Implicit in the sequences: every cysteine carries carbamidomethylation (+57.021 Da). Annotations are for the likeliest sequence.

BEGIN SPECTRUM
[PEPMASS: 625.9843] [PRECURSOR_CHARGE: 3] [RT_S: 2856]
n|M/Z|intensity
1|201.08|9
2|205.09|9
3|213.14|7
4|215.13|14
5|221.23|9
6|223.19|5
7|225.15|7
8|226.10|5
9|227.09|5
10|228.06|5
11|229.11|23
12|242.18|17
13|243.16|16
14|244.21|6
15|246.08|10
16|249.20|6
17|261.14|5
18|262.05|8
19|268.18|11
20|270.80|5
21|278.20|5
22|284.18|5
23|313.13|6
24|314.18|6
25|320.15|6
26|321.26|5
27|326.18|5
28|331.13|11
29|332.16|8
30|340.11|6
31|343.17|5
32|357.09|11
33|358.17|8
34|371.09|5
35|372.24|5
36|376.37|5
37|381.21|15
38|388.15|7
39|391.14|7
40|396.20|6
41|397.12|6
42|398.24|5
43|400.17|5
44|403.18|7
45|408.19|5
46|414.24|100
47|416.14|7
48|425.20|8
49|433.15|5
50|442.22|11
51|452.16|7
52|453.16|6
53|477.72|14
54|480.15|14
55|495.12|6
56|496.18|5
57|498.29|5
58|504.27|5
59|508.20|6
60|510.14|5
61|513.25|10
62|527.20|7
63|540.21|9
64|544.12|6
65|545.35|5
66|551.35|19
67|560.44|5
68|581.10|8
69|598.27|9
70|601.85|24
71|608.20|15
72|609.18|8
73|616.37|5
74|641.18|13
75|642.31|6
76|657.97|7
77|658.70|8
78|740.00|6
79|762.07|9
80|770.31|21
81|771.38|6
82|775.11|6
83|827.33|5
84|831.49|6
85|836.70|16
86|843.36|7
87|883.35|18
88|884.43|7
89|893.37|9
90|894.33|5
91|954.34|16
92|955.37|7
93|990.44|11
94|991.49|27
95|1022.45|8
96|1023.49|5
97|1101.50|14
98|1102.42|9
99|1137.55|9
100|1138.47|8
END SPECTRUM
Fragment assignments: y3 = 403.18, y4 = 540.21, y5 = 641.18, y6 = 770.31, y7 = 883.35, y7++ = 442.22, y8 = 954.34, y8++ = 477.72, y9 = 1101.50, y9++ = 551.35, y10++ = 601.85, y15++ = 836.70, b2 = 205.09, b3 = 262.05, b5 = 433.15, b6-NH3 = 544.12, y5 iso1 = 642.31, y6 iso1 = 771.38, y7 iso1 = 884.43, y8 iso1 = 955.37, y9 iso1 = 1102.42
Candidates, best first:
1) GFGGNQITFALETHLDR [high, 99%]
Mods: none
Chemical formula: C83H126N24O26
Monoisotopic mass: 1874.9275 Da
Explained intensity: 26%
Backbone bonds with an ion: 11 of 16
Protein: Probable xanthine dehydrogenase subunit D (pucD, O32144)
Organism: Bacillus subtilis

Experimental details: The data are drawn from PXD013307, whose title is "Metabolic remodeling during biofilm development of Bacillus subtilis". The specimen is from Bacillus subtilis subsp. subtilis NCIB 3610 = ATCC 6051 = DSM 10. Sample conditions: strain: NCIB 3610; material: pellicle biofilm cells; time: 32 h. The proteins underwent trypsin digestion. Frag. method: HCD. Expect fragment mass errors of up to 0.5 m/z.